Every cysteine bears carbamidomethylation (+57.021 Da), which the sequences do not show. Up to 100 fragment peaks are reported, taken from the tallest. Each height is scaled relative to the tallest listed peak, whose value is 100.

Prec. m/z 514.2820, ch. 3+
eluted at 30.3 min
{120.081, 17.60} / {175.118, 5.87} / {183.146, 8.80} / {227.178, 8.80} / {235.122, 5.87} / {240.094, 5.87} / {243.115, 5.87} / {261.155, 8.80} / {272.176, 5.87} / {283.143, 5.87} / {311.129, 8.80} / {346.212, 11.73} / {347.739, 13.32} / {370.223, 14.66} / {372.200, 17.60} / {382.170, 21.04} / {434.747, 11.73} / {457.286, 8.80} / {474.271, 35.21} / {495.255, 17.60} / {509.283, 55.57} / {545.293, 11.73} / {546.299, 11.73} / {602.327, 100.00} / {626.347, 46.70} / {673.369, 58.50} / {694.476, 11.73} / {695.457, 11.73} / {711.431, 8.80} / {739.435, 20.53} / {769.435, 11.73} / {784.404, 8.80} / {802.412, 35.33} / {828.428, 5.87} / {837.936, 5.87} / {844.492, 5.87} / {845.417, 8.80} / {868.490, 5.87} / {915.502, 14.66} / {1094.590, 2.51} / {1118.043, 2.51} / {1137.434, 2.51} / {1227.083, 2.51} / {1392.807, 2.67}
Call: EQAALLIEAGADALR [near certain]
Formula: C66H113N19O23
Calculated monoisotopic mass: 1539.8257 Da
Mass error: -1.0 ppm
Cleavages seen: 7 of 14
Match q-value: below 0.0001
Measured neutral mass: 1539.824 Da
Fragment assignments: y1 = 175.118, y4 = 474.271, y5 = 545.293, y6 = 602.327, y7 = 673.369, y8 = 802.412, y9 = 915.502, b6 = 626.347, b7 = 739.435, b8 = 868.490, y8-H2O = 784.404, b2-H2O = 240.094, b3-H2O = 311.129, b4-H2O = 382.170, b5-H2O = 495.255, int. LL = 227.178

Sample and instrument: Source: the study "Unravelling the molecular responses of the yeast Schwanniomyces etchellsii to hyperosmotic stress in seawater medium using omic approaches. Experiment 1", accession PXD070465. Recorded for this sample: organism: Schwanniomyces etchellsii; strain: CECT 11406; material: yeast cells. The digesting enzyme was trypsin. The data come from TripleTOF 6600+.